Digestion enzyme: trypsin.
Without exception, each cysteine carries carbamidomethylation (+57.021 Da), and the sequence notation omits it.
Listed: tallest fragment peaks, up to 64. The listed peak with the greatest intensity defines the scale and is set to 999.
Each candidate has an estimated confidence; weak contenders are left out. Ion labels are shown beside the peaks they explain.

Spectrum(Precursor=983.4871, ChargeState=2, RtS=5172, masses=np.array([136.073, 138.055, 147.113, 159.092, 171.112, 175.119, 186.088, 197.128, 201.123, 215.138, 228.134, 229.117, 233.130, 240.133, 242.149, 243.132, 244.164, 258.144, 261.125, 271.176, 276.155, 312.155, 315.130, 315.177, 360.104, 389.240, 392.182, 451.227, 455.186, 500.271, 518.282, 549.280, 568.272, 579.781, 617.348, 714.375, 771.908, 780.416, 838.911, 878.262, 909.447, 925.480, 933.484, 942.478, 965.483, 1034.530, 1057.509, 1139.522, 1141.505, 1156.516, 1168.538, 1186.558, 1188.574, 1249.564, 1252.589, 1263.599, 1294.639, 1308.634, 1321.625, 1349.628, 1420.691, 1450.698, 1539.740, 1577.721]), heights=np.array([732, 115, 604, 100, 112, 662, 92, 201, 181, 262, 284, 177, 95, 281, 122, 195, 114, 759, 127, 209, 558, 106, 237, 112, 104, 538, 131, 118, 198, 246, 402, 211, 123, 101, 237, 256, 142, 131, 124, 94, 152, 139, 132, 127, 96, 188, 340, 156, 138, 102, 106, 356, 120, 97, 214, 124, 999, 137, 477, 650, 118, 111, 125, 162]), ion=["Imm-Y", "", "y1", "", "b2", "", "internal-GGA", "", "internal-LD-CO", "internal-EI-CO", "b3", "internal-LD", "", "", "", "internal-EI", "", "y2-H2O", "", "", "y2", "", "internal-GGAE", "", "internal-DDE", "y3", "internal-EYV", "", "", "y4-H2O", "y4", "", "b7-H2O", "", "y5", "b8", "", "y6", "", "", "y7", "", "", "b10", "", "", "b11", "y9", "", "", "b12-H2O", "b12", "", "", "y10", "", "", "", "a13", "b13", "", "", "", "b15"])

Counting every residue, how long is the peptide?
Peptide length = 18 residues.

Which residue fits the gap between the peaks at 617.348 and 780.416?
The gap amounts to 163.068; the matching residue is tyrosine (Y) at residue mass 163.063.

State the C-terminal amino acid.
K, that is, lysine.

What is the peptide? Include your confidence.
{"IGGAEGTKLDDEYVEIEK": 0.99}

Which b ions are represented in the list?
b2, b3, b8, b10, b11, b12, b13 and b15.

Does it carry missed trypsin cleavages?
The peptide has 1, after K8.